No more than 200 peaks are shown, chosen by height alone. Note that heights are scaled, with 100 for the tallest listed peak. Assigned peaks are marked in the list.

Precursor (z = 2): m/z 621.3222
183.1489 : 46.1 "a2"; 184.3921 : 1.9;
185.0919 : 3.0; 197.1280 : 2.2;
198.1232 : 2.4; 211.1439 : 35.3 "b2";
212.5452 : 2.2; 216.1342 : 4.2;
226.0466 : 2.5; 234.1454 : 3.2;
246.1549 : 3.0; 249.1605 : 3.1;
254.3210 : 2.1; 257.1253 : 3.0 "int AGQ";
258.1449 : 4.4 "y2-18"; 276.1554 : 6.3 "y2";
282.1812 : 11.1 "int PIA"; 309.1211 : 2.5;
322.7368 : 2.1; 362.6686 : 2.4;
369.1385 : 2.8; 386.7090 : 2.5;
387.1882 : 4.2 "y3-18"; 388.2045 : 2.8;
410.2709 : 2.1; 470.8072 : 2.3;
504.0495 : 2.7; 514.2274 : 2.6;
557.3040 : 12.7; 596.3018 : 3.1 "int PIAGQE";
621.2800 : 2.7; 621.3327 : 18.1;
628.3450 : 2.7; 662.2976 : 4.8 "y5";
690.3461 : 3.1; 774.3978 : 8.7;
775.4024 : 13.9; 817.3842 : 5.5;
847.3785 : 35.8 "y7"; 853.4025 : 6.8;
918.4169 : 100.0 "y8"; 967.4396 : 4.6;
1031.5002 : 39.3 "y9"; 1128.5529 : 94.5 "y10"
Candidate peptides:
- IPIAGQEQEEK - very strong, 99%
PTMs: none
Formula: C53H88N14O20
Theoretical neutral mass: 1240.6299 Da
Share of listed intensity explained: 74%
Cleavages seen: 6 of 10
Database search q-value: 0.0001
Taxon: Saccharomyces cerevisiae
Observed mass: 1240.630 Da
Residues whose order the peaks leave open: G5-Q6, E7-E9, E10-K11

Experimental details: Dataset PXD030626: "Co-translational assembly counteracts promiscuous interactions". Organism: Saccharomyces cerevisiae. Sample details: material: affinity pull-down eluate. The proteins were cleaved with trypsin. MS instrument: Orbitrap Fusion Lumos. These are deconvoluted peaks, so an ion of higher charge, the precursor included, can appear at its 1+ m/z.